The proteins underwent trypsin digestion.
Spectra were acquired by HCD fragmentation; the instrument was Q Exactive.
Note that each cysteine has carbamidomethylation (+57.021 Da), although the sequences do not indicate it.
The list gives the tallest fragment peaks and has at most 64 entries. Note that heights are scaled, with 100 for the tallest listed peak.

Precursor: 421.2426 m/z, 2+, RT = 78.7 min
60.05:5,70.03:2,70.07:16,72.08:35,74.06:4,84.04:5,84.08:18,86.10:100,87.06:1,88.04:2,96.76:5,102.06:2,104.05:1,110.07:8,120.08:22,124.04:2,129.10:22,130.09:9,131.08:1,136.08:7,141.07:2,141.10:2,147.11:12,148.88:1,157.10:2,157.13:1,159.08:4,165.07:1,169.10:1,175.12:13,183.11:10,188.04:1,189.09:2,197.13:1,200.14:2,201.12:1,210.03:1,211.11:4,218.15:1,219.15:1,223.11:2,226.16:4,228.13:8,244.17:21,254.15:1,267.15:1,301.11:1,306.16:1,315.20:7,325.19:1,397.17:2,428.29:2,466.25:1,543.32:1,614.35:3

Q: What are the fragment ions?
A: y1 +K 147.11, y2 +P 244.17, y3 +A 315.20, y4 +I 428.29, y5 +D 543.32, y6 +A 614.35, b2 +LN 228.13, y1-H2O 129.10, y1-NH3 130.09, y2-H2O 226.16, b2-NH3 211.11, b4-NH3 397.17, a2 200.14, int(AP-CO) 141.10, int(AP) 169.10, int(NAD) 301.11, imm. P 70.07, imm. K-NH3 84.08, imm. L/I 86.10, imm. N 87.06, imm. D 88.04

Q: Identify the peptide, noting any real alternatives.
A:
1) LNADIAPK, secure, 99%

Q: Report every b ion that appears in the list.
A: b2.